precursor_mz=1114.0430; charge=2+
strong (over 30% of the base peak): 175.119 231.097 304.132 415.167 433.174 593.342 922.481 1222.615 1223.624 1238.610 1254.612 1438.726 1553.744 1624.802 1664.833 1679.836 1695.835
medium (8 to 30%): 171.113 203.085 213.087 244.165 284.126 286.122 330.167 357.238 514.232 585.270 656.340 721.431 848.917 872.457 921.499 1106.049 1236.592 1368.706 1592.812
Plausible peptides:
1. MATEVAADALGEEW[+31.9898]KGYVVR, probability 85%
2. anything else, probability 15%
Formula: C97H151N25O33S
Monoisotopic mass: 2226.0627 Da
Share of listed intensity explained: 61%
Bond coverage: 11 of 19
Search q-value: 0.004
Neutral mass: 2226.071 Da
Order not shown by the fragments: M1-A2, A9-L10, G11-W14, G16-V19
Interpreted peaks:
1254.612 → y(10)+
231.097 → internal TE
1695.835 → y(15)+
593.342 → y(5)+
175.119 → y(1)+
415.167 → b(4)-H2O+
1438.726 → y(12)+
922.481 → y(7)-NH3+
1624.802 → y(14)+
304.132 → b(3)+
1553.744 → y(13)+
433.174 → b(4)+
330.167 → internal TEV
286.122 → b(3)-H2O+
1236.592 → y(10)-H2O+
721.431 → y(6)+
585.270 → b(6)-H2O+
203.085 → b(2)+
514.232 → b(5)-H2O+
213.087 → internal TE-H2O
171.113 → internal VA

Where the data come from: Material from Mus musculus was analysed. Protease for the digest: trypsin. Setup: Q Exactive, HCD.